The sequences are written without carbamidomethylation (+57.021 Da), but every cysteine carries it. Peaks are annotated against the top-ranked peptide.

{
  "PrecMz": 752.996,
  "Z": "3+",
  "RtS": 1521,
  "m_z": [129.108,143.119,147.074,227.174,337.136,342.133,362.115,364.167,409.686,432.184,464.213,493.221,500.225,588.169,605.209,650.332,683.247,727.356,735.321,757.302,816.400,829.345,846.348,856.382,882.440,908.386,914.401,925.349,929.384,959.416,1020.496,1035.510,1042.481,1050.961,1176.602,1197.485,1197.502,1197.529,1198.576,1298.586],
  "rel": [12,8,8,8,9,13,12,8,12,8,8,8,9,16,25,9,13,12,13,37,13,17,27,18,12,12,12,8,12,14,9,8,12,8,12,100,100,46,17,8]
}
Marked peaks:
- 342.133: internal PDE
- 362.115: b3
- 364.167: y3
- 493.221: y4
- 588.169: b5-NH3
- 605.209: b5
- 757.302: y6
- 829.345: b7-NH3
- 846.348: b7
- 856.382: y7
- 882.440: y15-H2O^2
- 959.416: b8
- 1042.481: b9-H2O
- 1197.502: y10
- 1298.586: y11
Peptide call: SNCNELQLTPDEVYTEGCK
Certainty: 99%
Could also be: n/a
PTMs: only the fixed ones | Elemental formula: C92H145N25O37S2 | Theoretical neutral mass: 2255.9675 Da | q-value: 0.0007 | Precursor neutral mass: 2255.966 Da

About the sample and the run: The biological material was derived from Opisthorchis viverrini. Sample conditions: material: 120k extracellular vesicles from adult worm excretory/secretory products; medium: RPMI 1640 with 1% glucose; extract: intravesicular cargo proteins (sonication release); fraction: gel slice 2. Proteolytic enzyme: trypsin. Analysis was carried out on TripleTOF 6600.